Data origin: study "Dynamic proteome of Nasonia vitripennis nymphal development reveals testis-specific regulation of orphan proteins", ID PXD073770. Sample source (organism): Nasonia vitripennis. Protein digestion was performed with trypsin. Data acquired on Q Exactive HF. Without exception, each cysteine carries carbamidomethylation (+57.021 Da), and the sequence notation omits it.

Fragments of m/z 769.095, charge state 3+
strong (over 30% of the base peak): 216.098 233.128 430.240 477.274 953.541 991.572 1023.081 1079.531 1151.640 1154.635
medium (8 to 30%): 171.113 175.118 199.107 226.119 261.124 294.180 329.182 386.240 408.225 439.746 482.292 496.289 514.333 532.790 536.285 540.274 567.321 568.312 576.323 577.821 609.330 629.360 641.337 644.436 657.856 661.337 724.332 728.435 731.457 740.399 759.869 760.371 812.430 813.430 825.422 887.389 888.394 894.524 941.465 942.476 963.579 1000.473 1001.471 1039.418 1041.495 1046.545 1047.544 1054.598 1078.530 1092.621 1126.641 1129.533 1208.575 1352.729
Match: YPPVRPAPIYPTPQVDKPAAK, probability 99%
Bonds covered: 10 of 20
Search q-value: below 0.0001
Precursor neutral mass: 2304.263 Da
Stretches of unproven order: Y1-P2, P3-P8, P13-Q14, P18-K21
Marked peaks:
386.24: y4
514.33: y5
629.36: y6
728.44: y7
953.54: y9
477.27: y9²⁺
1054.60: y10
1151.64: y11
576.32: y11²⁺
657.86: y12²⁺
1023.08: y19²⁺
261.12: b2
439.75: b8²⁺
991.57: b9
496.29: b9²⁺
1154.64: b10
577.82: b10²⁺
1352.73: b12
567.32: y11-H2O²⁺
233.13: a2
963.58: a9
1126.64: a10
171.11: internal PT-CO
199.11: internal PT
226.12: internal PQ
568.31: internal PQVDK
Probable co-eluting peptide: TNLEHEYIQNFK/2 at m/z 768.38, with b2 216.10, y2 294.18, b3 329.18, y3 408.23, y4 536.29, y6 812.43, b7 887.39, b8 1000.47, y8 1078.53